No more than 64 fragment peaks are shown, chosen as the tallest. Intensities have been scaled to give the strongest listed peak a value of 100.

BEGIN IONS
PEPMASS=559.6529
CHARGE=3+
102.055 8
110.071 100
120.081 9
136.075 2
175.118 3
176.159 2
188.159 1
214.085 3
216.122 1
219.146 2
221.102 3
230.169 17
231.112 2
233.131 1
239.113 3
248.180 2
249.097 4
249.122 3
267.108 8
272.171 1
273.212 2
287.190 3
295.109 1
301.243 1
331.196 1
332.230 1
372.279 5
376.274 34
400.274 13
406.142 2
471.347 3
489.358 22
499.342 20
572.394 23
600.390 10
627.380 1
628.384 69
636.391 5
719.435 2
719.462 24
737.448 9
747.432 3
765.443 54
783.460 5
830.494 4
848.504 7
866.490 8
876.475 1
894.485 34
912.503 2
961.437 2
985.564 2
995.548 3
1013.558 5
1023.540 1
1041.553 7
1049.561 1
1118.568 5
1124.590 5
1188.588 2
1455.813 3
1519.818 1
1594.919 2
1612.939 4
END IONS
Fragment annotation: 110.071 = H immonium, 628.384 = b(4), 765.443 = b(5), 894.485 = b(6), 376.274 = y(1), 719.462 = y(4)-CH4SO, 572.394 = y(3)-CH4SO, 489.358 = y(2), 499.342 = b(3), 230.169 = cleaved tag, 400.274 = b(2), 600.390 = a(4), 737.448 = a(5), 120.081 = F immonium, 102.055 = E immonium, 866.490 = a(6), 267.108 = int(EH), 848.504 = y(5)-CH4SO, 1041.553 = b(7), 636.391 = y(3), 783.460 = y(4), 1124.590 = b(8)-CH4SO, 372.279 = a(2), 1013.558 = a(7), 249.097 = int(EH-H2O), 287.190 = b(1), 471.347 = a(3), 747.432 = b(5)-H2O, 239.113 = int(EH-CO), 985.564 = y(6)-CH4SO, 1188.588 = b(8), 912.503 = y(5), 1049.561 = y(6), 876.475 = b(6)-H2O, 1023.540 = b(7)-H2O, 295.109 = int(FM[Oxidation])
Match: [TMT6plex]-GIVEHEFM[Oxidation]IK[TMT6plex]
Match confidence: 0.99
PTMs: a TMT 6/10/11-plex tag on the N-terminus, oxidation on M8 and a TMT 6/10/11-plex tag on K10 | Precursor error: -0.3 ppm | Matched intensity: 90% | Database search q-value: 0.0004 | Neutral mass: 1675.937 Da

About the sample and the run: The sample under study is from Nematostella vectensis. Mesoglea decellularized with N-lauryl-sarcosinate and water washes; proteins solubilized in 1 M DTT at 90 °C, TCA precipitated, SP3 trypsin digestion, TMT10plex labelling pooled as TMT9plex, offline high pH RP fractionation, LC-MS/MS on Q Exactive. Conditions of this sample: material: decellularized mesoglea (extracellular matrix). The proteins underwent trypsin digestion. The spectra were recorded on Q Exactive.